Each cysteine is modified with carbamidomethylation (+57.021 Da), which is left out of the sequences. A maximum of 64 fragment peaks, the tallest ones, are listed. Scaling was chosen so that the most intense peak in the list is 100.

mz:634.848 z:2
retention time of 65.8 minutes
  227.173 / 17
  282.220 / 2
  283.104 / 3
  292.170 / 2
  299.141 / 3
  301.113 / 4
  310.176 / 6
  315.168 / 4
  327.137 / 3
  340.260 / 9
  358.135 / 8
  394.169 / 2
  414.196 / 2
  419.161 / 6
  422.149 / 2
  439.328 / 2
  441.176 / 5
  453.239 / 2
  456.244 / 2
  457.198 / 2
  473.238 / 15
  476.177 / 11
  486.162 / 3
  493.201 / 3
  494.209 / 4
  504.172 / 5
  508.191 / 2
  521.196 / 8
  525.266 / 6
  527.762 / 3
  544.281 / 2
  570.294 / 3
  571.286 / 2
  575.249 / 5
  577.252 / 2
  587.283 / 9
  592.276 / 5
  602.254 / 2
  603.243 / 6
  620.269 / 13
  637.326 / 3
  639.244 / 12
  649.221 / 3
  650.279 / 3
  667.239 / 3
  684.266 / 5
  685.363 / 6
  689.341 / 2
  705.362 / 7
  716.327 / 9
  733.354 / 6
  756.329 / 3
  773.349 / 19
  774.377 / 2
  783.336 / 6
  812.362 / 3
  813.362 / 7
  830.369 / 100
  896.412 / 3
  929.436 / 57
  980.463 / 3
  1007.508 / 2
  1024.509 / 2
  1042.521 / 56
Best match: LILVGGENYYK 99%
Molecular formula: C60H93N13O17
Intensity explained: 64%
Cleavages seen: 8 of 10
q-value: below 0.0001
From protein: Glycerol-3-phosphate dehydrogenase, mitochondrial (gut2, O14400)
Location: 479-489
Organism: Schizosaccharomyces pombe
Observed mass: 1267.681 Da
Peaks accounted for:
- 227.173: b2
- 283.104: int. GEN-H2O
- 299.141: int. YY-CO
- 301.113: int. GEN
- 310.176: y2
- 327.137: int. YY
- 340.260: b3
- 358.135: int. GGEN
- 439.328: b4
- 441.176: int. NYY
- 473.238: y3
- 587.283: y4
- 716.327: y5
- 773.349: y6
- 812.362: y7-H2O
- 830.369: y7
- 929.436: y8
- 1024.509: y9-H2O
- 1042.521: y9

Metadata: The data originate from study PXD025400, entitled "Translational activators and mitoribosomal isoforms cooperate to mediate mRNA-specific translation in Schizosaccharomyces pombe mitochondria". Source species: Schizosaccharomyces pombe 927. Anti-cMyc immunoprecipitation from mitochondria (Mg2+), short SDS-PAGE migration, Coomassie staining, in-gel trypsin digestion; nanoElute C18 Aurora column 100 min gradient, timsTOF Pro PASEF DDA, m/z 100-1700. Sample details: material: mitochondria; extract: anti-cMyc immunoprecipitate. The proteins had been digested by trypsin. MS/MS acquired on timsTOF Pro.